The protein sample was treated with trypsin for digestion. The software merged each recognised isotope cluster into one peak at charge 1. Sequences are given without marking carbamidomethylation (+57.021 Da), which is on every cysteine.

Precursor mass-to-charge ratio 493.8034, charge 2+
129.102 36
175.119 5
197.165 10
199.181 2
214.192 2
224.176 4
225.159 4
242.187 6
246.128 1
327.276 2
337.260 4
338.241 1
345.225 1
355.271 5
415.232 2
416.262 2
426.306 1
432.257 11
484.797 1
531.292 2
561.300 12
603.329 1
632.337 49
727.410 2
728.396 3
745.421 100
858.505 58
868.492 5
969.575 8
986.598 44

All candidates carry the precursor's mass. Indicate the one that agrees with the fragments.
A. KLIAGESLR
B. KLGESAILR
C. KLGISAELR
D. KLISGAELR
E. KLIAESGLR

(E)

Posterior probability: 0.99
Explained peaks: 175.119 = y1+ | 214.192 = a2+ | 224.176 = b2-H2O+ | 225.159 = b2-NH3+ | 242.187 = b2+ | 327.276 = a3+ | 337.260 = b3-H2O+ | 338.241 = b3-NH3+ | 345.225 = y3+ | 355.271 = b3+ | 415.232 = y4-NH3+ | 426.306 = b4+ | 432.257 = y4+ | 484.797 = precursor-H2O++ | 561.300 = y5+ | 632.337 = y6+ | 727.410 = y7-H2O+ | 728.396 = y7-NH3+ | 745.421 = y7+ | 858.505 = y8+ | 986.598 = precursor+